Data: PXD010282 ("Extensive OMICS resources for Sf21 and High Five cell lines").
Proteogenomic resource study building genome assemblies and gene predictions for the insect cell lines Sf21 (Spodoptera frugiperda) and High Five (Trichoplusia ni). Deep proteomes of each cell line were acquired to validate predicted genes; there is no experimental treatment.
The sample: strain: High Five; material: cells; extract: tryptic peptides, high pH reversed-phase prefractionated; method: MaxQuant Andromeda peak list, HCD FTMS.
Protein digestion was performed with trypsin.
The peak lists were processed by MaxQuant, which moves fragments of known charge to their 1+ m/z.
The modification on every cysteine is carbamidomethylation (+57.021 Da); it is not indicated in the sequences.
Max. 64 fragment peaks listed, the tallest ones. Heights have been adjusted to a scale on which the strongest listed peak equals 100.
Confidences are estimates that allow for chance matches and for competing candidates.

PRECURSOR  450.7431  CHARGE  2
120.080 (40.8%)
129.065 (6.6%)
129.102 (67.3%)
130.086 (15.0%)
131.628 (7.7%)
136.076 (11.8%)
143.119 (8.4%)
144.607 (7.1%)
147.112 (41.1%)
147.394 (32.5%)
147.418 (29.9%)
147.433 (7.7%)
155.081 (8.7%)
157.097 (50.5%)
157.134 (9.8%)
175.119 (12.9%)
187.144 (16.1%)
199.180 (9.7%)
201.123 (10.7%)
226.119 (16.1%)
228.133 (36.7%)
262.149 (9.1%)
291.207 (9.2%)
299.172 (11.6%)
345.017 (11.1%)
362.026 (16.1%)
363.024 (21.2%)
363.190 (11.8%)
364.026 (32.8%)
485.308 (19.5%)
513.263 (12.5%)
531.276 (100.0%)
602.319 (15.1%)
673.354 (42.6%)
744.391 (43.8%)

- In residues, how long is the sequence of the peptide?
  9 residues.

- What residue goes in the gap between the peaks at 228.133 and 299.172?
  Measured gap 71.039 versus residue mass 71.037: a match to alanine (A).

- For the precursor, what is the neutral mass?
  899.472 Da [(m/z − 1.00728) × 2].

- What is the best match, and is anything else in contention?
  (+43.01)-LAAAPASEK
Posterior probability: 0.90

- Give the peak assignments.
  a1 (129.10); y1-NH3 (130.09); y1 (147.11); b1 (157.10); b2 (228.13); b3 (299.17); y3 (363.19); y5-H2O (513.26); y5 (531.28); y6 (602.32); y7 (673.35); y8 (744.39)

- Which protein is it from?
  BAG domain-containing protein Samui isoform X1 (LOC113494748, A0A7E5VL35, Trichoplusia ni), residues 555 to 563.

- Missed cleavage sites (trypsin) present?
  Zero.